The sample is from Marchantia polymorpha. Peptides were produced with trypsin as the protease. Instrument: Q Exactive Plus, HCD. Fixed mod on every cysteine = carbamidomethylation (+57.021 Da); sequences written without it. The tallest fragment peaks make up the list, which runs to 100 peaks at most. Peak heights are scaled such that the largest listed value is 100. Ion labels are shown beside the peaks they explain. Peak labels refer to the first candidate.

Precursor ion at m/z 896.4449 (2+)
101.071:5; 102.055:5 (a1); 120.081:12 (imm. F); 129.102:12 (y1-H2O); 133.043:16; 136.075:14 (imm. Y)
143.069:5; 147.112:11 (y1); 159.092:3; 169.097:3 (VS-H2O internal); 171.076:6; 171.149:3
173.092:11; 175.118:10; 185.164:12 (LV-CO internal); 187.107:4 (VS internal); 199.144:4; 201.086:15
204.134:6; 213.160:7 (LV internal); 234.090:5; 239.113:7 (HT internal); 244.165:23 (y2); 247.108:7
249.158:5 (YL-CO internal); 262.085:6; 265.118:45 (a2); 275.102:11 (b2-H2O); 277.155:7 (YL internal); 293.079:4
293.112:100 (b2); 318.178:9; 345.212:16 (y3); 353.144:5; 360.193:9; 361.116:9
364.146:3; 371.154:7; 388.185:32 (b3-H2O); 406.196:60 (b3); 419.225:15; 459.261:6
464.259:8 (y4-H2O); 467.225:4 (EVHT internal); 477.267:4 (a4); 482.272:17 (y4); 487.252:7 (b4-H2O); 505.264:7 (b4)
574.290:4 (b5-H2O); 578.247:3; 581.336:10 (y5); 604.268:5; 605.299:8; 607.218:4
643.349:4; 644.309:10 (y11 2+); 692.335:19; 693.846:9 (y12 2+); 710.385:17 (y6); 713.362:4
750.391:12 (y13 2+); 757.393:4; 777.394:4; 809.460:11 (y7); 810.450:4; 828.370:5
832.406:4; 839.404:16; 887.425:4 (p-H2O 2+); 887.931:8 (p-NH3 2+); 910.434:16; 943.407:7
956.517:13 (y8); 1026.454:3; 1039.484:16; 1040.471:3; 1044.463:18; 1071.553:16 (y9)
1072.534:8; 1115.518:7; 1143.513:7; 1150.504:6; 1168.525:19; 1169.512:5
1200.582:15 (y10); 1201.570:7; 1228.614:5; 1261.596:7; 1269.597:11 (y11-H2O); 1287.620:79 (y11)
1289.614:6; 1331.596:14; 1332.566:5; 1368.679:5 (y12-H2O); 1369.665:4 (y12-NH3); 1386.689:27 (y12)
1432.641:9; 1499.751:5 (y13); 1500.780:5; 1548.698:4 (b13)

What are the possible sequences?
EYLVSEDFVEVHTPK
ID confidence: 0.99
Likely co-fragmented peptide: AECTYEEAFSWTNGK, charge 2, m/z 896.88; its peaks: 201.086 b2, 204.134 y2, 318.178 y3, 361.116 b3, 419.225 y4, 605.299 y5, 692.335 y6, 839.404 y7, 910.434 y8, 1039.484 y9, 1168.525 y10, 1331.596 y11, 1432.641 y12